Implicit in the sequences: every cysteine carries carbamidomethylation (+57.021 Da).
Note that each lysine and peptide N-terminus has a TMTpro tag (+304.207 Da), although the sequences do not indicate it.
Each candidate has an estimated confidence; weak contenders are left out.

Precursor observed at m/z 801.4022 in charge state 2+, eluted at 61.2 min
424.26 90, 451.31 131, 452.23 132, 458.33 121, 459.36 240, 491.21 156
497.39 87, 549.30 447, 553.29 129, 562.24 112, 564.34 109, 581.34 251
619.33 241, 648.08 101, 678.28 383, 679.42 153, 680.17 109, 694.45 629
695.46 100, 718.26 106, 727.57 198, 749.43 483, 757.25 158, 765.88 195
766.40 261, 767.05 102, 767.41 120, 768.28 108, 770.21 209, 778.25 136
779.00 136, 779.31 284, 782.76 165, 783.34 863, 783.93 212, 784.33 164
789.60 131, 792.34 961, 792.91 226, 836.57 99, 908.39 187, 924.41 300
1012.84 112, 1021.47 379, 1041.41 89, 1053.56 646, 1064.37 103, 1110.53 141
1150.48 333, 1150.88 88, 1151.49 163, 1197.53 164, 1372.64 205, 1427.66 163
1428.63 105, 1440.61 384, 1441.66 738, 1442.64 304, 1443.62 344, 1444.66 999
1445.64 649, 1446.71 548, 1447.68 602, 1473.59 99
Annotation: {"549.30": "y5", "678.28": "y6", "908.39": "y8", "1021.47": "y9", "1150.48": "y10", "452.23": "b1", "581.34": "b2", "694.45": "b3", "924.41": "b5", "1053.56": "b6", "1110.53": "b7", "1197.53": "b8", "1427.66": "b10", "424.26": "a1", "553.29": "a2", "792.34": "p-H2O^2", "679.42": "y6 13C", "695.46": "b3 13C", "1428.63": "b10 13C"}
Candidate sequences: {"FELTEEGSTER": "99%"}
Chemical formula: C62[13C]7H109N15[15N]2O26 | Error: -0.4 ppm | Backbone bonds with an ion: 8 of 10 | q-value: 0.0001 | Protein: GTP 3',8-cyclase (moaA, A0A291Q5G7) | Protein positions: 218-228 | Protein's organism: Streptomyces formicae | Measured neutral mass: 1600.790 Da | Residues whose order the peaks leave open: T4-E5, T9-E10

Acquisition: Organism of origin: Streptomyces formicae. Recorded for this sample: material: whole-cell biomass; medium: SFM agar; time: 5 days growth. Proteolysis: trypsin. MS/MS on Orbitrap Eclipse, fragmentation by CID. Expect fragment mass errors of up to 0.5 m/z.